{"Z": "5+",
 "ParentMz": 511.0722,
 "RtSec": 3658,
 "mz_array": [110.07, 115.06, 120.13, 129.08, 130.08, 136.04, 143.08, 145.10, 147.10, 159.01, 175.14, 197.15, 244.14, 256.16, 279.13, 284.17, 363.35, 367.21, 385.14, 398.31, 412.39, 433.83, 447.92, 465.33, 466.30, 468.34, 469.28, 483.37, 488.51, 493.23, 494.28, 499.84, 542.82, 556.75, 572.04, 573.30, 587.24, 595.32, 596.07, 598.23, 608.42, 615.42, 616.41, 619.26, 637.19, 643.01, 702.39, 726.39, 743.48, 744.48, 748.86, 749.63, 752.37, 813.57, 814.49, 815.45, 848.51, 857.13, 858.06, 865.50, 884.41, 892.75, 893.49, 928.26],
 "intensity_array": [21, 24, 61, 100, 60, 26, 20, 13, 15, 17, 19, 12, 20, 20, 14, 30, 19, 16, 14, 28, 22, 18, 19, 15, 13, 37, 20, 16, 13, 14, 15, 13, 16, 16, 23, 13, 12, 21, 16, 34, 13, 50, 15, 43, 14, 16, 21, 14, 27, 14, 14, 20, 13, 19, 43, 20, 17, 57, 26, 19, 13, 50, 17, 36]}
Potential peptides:
1) KIPWTAAASELREHFAQFGHVR | 99%
PTMs: none | Formula: C117H175N35O30 | Calculated mass: 2550.3244 Da | Share of listed intensity explained: 39% | Taxon: Mus musculus
Interpreted peaks: imm. F at 120.13, y14++ at 857.13, y5 at 615.42, y15++ at 892.75, y16+++ at 619.26, y7 at 814.49, y4 at 468.34, y16++ at 928.26, y6 at 743.48, imm. H at 110.07, y7 isotope at 815.45, y13++ at 813.57, y1 at 175.14, imm. W at 159.01, y17+++ at 643.01, y5 isotope at 616.41, y12++ at 748.86, y6-NH3 at 726.39, y6 isotope at 744.48, b5-H2O at 608.42

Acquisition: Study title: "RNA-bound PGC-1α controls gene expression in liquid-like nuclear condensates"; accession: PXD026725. Biological source: Mus musculus. Proteins were subjected to digestion with trypsin. Low-resolution MS/MS; allow 0.5 m/z on fragment masses.